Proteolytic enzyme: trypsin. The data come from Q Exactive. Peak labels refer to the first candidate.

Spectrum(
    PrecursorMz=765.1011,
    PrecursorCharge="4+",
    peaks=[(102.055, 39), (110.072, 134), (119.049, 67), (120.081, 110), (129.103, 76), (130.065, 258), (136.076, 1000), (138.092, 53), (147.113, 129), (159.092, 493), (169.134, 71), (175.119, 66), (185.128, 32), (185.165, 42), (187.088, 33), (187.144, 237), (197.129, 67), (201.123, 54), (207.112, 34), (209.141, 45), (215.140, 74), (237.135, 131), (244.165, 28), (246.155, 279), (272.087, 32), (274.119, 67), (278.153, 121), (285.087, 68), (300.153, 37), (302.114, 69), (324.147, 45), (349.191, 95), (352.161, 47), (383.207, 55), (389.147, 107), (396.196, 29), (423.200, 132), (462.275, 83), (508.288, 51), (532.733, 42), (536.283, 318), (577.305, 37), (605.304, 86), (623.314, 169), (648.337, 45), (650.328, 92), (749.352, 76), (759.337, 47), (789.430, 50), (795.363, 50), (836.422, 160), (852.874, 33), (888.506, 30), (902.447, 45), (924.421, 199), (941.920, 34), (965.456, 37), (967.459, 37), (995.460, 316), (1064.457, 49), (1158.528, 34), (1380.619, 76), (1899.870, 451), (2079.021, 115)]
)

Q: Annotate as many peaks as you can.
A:
| m/z | ion |
|---|---|
| 147.113 | y1 +K |
| 278.153 | y2 +M |
| 349.191 | y3 +A |
| 462.275 | y4 +L |
| 577.305 | y5 +D |
| 648.337 | y6 +A |
| 836.422 | y8 +ST |
| 965.456 | y9 +E |
| 1380.619 | y12 +NDW |
| 759.337 | y13²⁺ +H |
| 1899.870 | y16 +PVW |
| 237.135 | b2 +HV |
| 352.161 | b3 +D |
| 423.200 | b4 +A |
| 536.283 | b5 +I |
| 623.314 | b6 +S |
| 924.421 | b8 +WD |
| 995.460 | b9 +A |
| 1158.528 | b10 +Y |
| 129.103 | y1-H2O |
| 941.920 | y16-NH3²⁺ |
| 605.304 | b6-H2O |
| 396.196 | b7-H2O²⁺ |
| 209.141 | a2 |
| 508.288 | a5 |
| 967.459 | a9 |
| 169.134 | internal PV-CO |
| 185.128 | internal AI |
| 197.129 | internal PV |
| 201.123 | internal IS |
| 274.119 | internal SW |
| 300.153 | internal DAI |
| 302.114 | internal WD |
| 324.147 | internal WH |
| 383.207 | internal PVW |
| 389.147 | internal SWD |
| 102.055 | imm. E |
| 110.072 | imm. H |
| 136.076 | imm. Y |
| 159.092 | imm. W |

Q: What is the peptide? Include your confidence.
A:
1) HVDAISWDAYPVWHNDWESTADLAMK [high]

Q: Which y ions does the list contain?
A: y1, y2, y3, y4, y5, y6, y8, y9, y12, y13 and y16.

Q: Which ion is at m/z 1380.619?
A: m/z 1380.619 is assigned as y12, that is, the last 12 residues (NDWESTADLAMK), charge 1+.

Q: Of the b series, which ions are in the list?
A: b2, b3, b4, b5, b6, b8, b9 and b10.

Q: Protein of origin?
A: Beta-galactosidase GanA (ganA, O07012), residues 263 to 288.